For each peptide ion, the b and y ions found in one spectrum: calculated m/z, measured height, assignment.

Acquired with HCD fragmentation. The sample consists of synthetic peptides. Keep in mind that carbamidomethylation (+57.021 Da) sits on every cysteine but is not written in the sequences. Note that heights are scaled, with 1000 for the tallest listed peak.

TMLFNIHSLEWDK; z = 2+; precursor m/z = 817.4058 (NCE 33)
147.113  390 y1
233.095  1000 b2
262.140  249 y2
346.180  356 b3
448.219  254 y3
577.262  142 y4
607.291  75 b5
644.820  151 y10 2+
690.346  146 y5
701.362  143 y11 2+
720.375  61 b6
777.378  395 y6
914.437  570 y7
944.466  74 b8
1027.521  265 y8
1057.550  60 b9
1141.564  368 y9
1288.632  381 y10
1401.716  224 y11

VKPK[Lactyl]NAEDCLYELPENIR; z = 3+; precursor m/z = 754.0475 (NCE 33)
175.119  193 y1
228.171  45 b2
288.203  34 y2
314.674  162 y5 2+
371.216  23 y6 2+
402.246  81 y3
477.748  22 b8 2+
531.289  60 y4
628.341  1000 y5
741.425  354 y6
839.462  24 b7
870.468  412 y7
954.489  71 b8
1033.531  403 y8
1146.615  34 y9

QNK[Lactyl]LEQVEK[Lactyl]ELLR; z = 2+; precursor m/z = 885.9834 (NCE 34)
175.119  442 y1
243.109  180 b2
288.203  160 y2
401.287  152 y3
443.225  324 b3
530.330  168 y4
556.309  78 b4
685.352  26 b5
730.446  285 y5
859.488  509 y6
958.557  422 y7
1086.615  538 y8
1215.658  1000 y9
1241.637  53 b9
1328.742  675 y10
1528.858  196 y11

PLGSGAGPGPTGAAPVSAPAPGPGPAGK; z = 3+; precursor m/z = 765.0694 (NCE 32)
138.089  3 y3 2+
147.113  168 y1
204.134  38 y2
211.144  12 b2
215.126  39 y5 2+
263.653  8 y6 2+
268.166  64 b3
275.171  70 y3
340.690  113 y8 2+
355.198  48 b4
372.224  29 y4
424.735  125 y10 2+
429.246  17 y5
483.256  118 b6
526.298  193 y6
540.278  3 b7
583.320  112 y7
601.830  34 y14 2+
680.373  1000 y8
694.352  65 b9
751.410  74 y9
848.462  830 y10
892.452  19 b11
919.500  37 y11
941.495  6 y23 2+
949.474  85 b12
1006.532  167 y12
1013.521  28 y25 2+
1020.511  179 b13
1091.548  646 b14
1105.600  136 y13
1202.653  243 y14
1273.690  27 y15
1287.669  64 b16
1374.701  6 b17
1401.749  6 y17
1445.738  40 b18

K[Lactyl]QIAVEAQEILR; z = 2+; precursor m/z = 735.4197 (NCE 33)
175.119  139 y1
288.203  63 y2
329.182  899 b2
401.287  67 y3
442.266  311 b3
479.272  8 y8 2+
513.303  95 b4
530.330  45 y4
612.372  15 b5
658.388  65 y5
729.425  263 y6
858.468  491 y7
940.510  7 b8
957.536  492 y8
1028.573  1000 y9
1141.658  978 y10
1269.716  110 y11

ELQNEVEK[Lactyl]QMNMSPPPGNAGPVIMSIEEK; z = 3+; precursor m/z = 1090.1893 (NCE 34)
147.113  182 y1
243.134  162 b2
276.155  161 y2
405.198  112 y3
518.282  114 y4
605.314  240 y5
614.278  214 b5
721.371  198 y14 2+
736.355  213 y6
769.898  1000 y15 2+
818.424  717 y16 2+
849.439  174 y7
1045.560  222 y9
1102.581  237 y10
1173.618  115 y11
1344.683  116 y13
1441.736  289 y14
1538.788  278 y15
1635.841  211 y16

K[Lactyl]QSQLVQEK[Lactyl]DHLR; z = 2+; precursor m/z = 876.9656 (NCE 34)
175.119  506 y1
288.203  187 y2
329.182  918 b2
416.214  344 b3
425.262  675 y3
540.289  149 y4
544.273  201 b4
657.357  163 b5
740.405  273 y5
869.448  457 y6
997.506  716 y7
1096.575  960 y8
1209.659  688 y9
1337.717  304 y10
1424.749  1000 y11
1552.808  80 y12